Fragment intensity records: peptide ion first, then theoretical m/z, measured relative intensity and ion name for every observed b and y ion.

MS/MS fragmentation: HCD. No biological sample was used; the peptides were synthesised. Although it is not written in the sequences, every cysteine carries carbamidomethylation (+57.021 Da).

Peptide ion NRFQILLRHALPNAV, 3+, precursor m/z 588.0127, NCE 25
(118.086) 4 [y1]
(189.123) 4 [y2]
(400.219) 17 [y4]
(513.303) 2 [y5]
(521.319) 2 [b8 2+]
(589.849) 3 [b9 2+]
(625.367) 7 [b10 2+]
(681.909) 100 [b11 2+]
(730.436) 1 [b12 2+]
(787.457) 16 [b13 2+]
(822.976) 9 [b14 2+]

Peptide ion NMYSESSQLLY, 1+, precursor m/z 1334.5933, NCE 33
(182.081) 2 [y1]
(246.091) 57 [b2]
(295.165) 5 [y2]
(409.154) 100 [b3]
(496.186) 28 [b4]
(625.229) 24 [b5]
(712.261) 26 [b6]
(799.293) 11 [b7]
(927.351) 17 [b8]
(1040.435) 24 [b9]
(1153.519) 4 [b10]

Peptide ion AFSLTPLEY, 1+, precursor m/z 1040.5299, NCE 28
(182.081) 1 [y1]
(219.113) 2 [b2]
(306.145) 5 [b3]
(311.124) 10 [y2]
(419.229) 3 [b4]
(424.208) 3 [y3]
(520.277) 13 [b5]
(521.261) 100 [y4]
(617.329) 3 [b6]
(622.308) 15 [y5]
(730.413) 3 [b7]
(735.392) 1 [y6]
(822.424) 1 [y7]
(859.456) 3 [b8]

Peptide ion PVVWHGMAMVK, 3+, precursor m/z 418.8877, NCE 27
(147.113) 51 [y1]
(197.128) 34 [b2]
(246.181) 22 [y2]
(310.171) 23 [b5 2+]
(338.682) 22 [b6 2+]
(377.222) 6 [y3]
(387.193) 73 [y7 2+]
(404.202) 17 [b7 2+]
(439.721) 69 [b8 2+]
(448.259) 15 [y4]
(480.233) 65 [y8 2+]
(505.241) 6 [b9 2+]
(529.767) 67 [y9 2+]
(579.299) 74 [y5]
(579.302) 74 [y10 2+]
(636.321) 100 [y6]
(773.380) 59 [y7]
(807.397) 5 [b7]
(878.434) 32 [b8]
(959.459) 22 [y8]
(1009.475) 17 [b9]

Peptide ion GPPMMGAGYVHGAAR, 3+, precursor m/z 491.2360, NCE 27
(155.081) 26 [b2]
(175.119) 4 [y1]
(246.156) 1 [y2]
(252.134) 7 [b3]
(256.140) 5 [y5 2+]
(305.675) 1 [y6 2+]
(374.215) 10 [y4]
(383.175) 2 [b4]
(387.206) 1 [y7 2+]
(415.717) 5 [y8 2+]
(451.236) 4 [y9 2+]
(479.746) 24 [y10 2+]
(511.274) 14 [y5]
(514.215) 3 [b5]
(545.267) 25 [y11 2+]
(610.342) 10 [y6]
(610.787) 18 [y12 2+]
(659.313) 100 [y13 2+]
(773.405) 4 [y7]
(830.427) 16 [y8]
(901.464) 5 [y9]
(958.485) 16 [y10]
(1089.526) 15 [y11]
(1220.566) 2 [y12]

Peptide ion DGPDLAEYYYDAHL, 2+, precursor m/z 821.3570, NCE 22
(340.198) 9 [y3]
(385.135) 15 [b4]
(455.225) 11 [y4]
(498.219) 49 [b5]
(569.257) 28 [b6]
(618.288) 22 [y5]
(698.299) 17 [b7]
(735.333) 61 [y12 2+]
(755.810) 61 [b13 2+]
(781.352) 40 [y6]
(861.362) 10 [b8]
(944.415) 47 [y7]
(1024.426) 9 [b9]
(1073.457) 70 [y8]
(1144.495) 100 [y9]
(1257.579) 17 [y10]

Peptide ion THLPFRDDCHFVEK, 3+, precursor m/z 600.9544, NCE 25
(147.113) 8 [y1]
(239.114) 61 [b2]
(276.155) 7 [y2]
(352.198) 37 [b3]
(375.224) 4 [y3]
(410.195) 2 [y6 2+]
(491.741) 4 [b8 2+]
(522.292) 2 [y4]
(640.285) 7 [b10 2+]
(659.351) 1 [y5]
(676.806) 1 [y10 2+]
(713.820) 7 [b11 2+]
(725.333) 100 [y11 2+]
(763.354) 7 [b12 2+]
(781.875) 83 [y12 2+]
(819.382) 3 [y6]
(827.875) 9 [b13 2+]
(850.404) 1 [y13 2+]
(934.409) 1 [y7]

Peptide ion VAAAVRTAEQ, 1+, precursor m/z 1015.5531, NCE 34
(147.076) 6 [y1]
(171.113) 21 [b2]
(242.150) 51 [b3]
(276.119) 4 [y2]
(313.187) 94 [b4]
(412.255) 23 [b5]
(448.204) 7 [y4]
(568.357) 49 [b6]
(604.305) 12 [y5]
(669.404) 12 [b7]
(703.373) 6 [y6]
(740.441) 9 [b8]
(774.410) 8 [y7]
(845.448) 5 [y8]
(869.484) 100 [b9]
(916.485) 3 [y9]

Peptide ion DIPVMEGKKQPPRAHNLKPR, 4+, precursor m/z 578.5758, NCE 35
(175.119) 26 [y1]
(229.118) 16 [b2]
(272.172) 10 [y2]
(326.171) 2 [b3]
(395.904) 2 [y10 3+]
(400.267) 4 [y3]
(418.248) 1 [y7 2+]
(481.288) 4 [y12 3+]
(496.299) 1 [y8 2+]
(513.351) 3 [y4]
(523.986) 3 [y13 3+]
(542.994) 21 [y14 3+]
(544.825) 8 [y9 2+]
(556.280) 2 [b5]
(563.800) 3 [b10 2+]
(586.008) 19 [y15 3+]
(593.352) 78 [y10 2+]
(600.318) 2 [b16 3+]
(629.688) 100 [y16 3+]
(657.381) 35 [y11 2+]
(662.711) 39 [y17 3+]
(695.062) 71 [y18 3+]
(721.429) 32 [y12 2+]
(785.476) 6 [y13 2+]
(813.987) 28 [y14 2+]
(835.490) 2 [y7]
(878.508) 21 [y15 2+]
(944.028) 25 [y16 2+]
(993.563) 4 [y17 2+]